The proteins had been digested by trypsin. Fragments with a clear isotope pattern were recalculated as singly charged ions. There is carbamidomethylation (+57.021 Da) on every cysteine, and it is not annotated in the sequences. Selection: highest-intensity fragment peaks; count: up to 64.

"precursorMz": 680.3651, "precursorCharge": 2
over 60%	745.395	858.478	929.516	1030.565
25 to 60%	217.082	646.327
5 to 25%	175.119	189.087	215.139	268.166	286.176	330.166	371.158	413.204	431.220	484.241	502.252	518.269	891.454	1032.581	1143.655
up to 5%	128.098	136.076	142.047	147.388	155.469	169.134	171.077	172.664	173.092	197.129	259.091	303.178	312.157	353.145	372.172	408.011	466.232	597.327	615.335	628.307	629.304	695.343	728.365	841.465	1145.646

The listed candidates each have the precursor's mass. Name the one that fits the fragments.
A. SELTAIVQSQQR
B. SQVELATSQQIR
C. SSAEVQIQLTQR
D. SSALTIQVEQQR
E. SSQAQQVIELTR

Selected: A, SELTAIVQSQQR.

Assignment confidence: firm
Assignments:
y6 745.40
y7 858.48
y8 929.52
y9 1030.57
b2 217.08
y5 646.33
y4 518.27
b5-H2O 484.24
y10 1143.66
b4-H2O 413.20
a2 189.09
b5 502.25
b3 330.17
internal LTA-H2O 268.17
internal LTA 286.18
y1 175.12
internal LT 215.14
b6-H2O 597.33
internal TA 173.09
internal LT-H2O 197.13
y5-NH3 629.30
y6-NH3 728.37
b6 615.34
y2 303.18
b3-H2O 312.16